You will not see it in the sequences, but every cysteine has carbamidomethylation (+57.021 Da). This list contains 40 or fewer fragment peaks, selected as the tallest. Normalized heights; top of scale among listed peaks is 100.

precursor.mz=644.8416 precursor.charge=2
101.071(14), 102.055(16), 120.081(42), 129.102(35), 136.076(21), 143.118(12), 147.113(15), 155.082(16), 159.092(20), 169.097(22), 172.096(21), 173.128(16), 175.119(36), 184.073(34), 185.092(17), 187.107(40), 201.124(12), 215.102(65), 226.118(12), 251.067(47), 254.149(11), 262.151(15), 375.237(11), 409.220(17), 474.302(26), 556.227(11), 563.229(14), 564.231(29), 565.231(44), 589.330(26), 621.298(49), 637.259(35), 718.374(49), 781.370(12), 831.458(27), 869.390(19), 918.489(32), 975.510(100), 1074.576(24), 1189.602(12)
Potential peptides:
- VDVGSLEDVISR, probability 99%
Molecular formula: C54H93N15O21
Theoretical neutral mass: 1287.6670 Da
Precursor mass error: +1.2 ppm
Share of listed intensity explained: 47%
Backbone bonds with an ion: 11 of 11
Protein match: Uncharacterized protein (D9Q98_004006, A0A9D4TQY8)
Location: 280-291
Species: Chlorella vulgaris
Order not shown by the fragments: none
Identified fragments: 102.06 is immonium E, 173.13 is internal SL-28, 175.12 is y1, 187.11 is a2, 201.12 is internal SL, 215.10 is b2, 262.15 is y2, 375.24 is y3, 474.30 is y4, 589.33 is y5, 718.37 is y6, 831.46 is y7, 918.49 is y8, 975.51 is y9, 1074.58 is y10, 1189.60 is y11

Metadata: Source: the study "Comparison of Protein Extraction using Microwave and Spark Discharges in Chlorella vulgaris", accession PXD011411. The analysed material came from Chlorella vulgaris. Sample conditions: material: whole cells; treatment: spark discharge; extract: pellet; time: directly processed. The digesting enzyme was trypsin. Instrument: Q Exactive; fragmentation: HCD.